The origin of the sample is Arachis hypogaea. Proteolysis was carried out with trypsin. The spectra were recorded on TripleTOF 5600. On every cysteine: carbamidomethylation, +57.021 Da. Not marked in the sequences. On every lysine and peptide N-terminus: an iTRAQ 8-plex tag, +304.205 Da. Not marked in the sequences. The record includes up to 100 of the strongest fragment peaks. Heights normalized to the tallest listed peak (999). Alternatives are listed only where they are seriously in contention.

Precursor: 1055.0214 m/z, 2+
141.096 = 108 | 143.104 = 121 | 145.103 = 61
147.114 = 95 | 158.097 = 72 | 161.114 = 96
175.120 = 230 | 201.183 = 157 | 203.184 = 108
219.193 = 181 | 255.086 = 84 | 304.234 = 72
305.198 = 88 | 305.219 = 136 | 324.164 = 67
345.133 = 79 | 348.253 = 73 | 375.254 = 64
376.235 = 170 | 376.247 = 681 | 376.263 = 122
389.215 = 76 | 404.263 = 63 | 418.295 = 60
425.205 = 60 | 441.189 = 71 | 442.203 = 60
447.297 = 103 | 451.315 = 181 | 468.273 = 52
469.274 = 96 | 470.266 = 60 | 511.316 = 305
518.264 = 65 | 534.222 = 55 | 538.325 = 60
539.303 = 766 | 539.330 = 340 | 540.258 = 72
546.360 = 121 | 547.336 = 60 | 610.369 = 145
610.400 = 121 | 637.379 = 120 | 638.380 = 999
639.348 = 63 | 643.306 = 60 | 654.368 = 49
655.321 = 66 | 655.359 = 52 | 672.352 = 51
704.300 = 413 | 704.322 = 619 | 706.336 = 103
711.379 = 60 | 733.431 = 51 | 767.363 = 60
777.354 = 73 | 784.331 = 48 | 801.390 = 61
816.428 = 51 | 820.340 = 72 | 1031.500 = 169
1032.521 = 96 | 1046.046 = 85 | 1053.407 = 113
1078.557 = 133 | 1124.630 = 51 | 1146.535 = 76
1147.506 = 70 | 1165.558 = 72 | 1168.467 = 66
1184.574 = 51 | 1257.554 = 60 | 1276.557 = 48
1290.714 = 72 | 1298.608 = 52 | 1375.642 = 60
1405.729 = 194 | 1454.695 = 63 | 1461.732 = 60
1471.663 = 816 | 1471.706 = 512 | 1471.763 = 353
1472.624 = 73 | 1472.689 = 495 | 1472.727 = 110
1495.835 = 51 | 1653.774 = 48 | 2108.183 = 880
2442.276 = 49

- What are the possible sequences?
  AYVPVEDVLDGEEVDR
ID confidence: secure

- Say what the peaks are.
  b3 at 638.380; b2 at 539.303; b1 at 376.247; y6 at 704.322; y13 at 1471.706; a2 at 511.316; y1 at 175.120; b10 at 1405.729; y9 at 1031.500; b7 at 1078.557; precursor-H2O^2+ at 1046.046; y10 at 1146.535; y3 at 389.215; a1 at 348.253; b9 at 1290.714; y4 at 518.264; y11-H2O at 1257.554

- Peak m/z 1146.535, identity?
  Ion: y10. m/z: 1146.535. Corresponds to the last 10 residues (DVLDGEEVDR), charge 1+.

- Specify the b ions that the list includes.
  b1, b2, b3, b7, b9 and b10.

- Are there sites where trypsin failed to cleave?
  No site was missed.